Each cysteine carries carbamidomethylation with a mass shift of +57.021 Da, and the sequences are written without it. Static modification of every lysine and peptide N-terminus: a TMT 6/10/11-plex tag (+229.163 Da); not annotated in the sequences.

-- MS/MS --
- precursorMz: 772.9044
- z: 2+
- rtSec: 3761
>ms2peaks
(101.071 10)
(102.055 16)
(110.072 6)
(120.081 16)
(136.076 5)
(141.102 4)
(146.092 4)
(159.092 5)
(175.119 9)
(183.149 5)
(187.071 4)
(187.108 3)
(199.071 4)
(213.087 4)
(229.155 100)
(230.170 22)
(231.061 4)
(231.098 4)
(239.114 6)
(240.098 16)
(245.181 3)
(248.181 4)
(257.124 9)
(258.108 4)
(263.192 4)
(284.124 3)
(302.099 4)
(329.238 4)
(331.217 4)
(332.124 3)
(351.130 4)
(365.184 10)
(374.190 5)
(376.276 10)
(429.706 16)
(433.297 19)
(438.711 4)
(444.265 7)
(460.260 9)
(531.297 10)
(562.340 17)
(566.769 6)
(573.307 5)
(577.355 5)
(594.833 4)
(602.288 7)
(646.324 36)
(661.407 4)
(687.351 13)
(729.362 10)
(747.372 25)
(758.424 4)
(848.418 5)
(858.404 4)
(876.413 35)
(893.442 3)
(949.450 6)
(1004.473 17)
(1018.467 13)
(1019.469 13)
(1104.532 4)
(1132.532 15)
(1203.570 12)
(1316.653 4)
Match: TEADTEQQALPL - 99%
Molecular formula: C63[13C]4H110N15[15N]O25
Mass error: +0.6 ppm
Bonds covered: 10 of 11
Source protein: Phosphatidylinositol 3-kinase regulatory subunit alpha (Pik3r1, P26450)
Location: 104-115
Taxon: Mus musculus
Observed mass: 1543.794 Da
Order not shown by the fragments: P11-L12
Matched peaks:
m/z 101.071: imm(Q)
m/z 102.055: imm(E)
m/z 187.071: int(AD)
m/z 213.087: int(TE-H2O)
m/z 229.155: y2
m/z 230.170: whole tag
m/z 231.098: int(TE)
m/z 240.098: int(EQ-H2O)
m/z 257.124: int(QQ)
m/z 258.108: int(EQ)
m/z 331.217: b1
m/z 460.260: b2
m/z 531.297: b3
m/z 646.324: b4
m/z 729.362: b5-H2O
m/z 747.372: b5
m/z 848.418: a6
m/z 858.404: b6-H2O
m/z 876.413: b6
m/z 1004.473: b7
m/z 1104.532: a8
m/z 1132.532: b8
m/z 1203.570: b9
m/z 1316.653: b10

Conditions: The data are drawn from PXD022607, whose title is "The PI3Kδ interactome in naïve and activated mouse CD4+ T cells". This sample is of Mus musculus origin. Recorded for this sample: material: CD4+ T cell blasts; extract: streptavidin affinity purification; mixed: p110δ-AviTag vs control pull-down, unstimulated vs TCR-stimulated. Digestion: trypsin. Run on Q Exactive Plus, fragmented with HCD.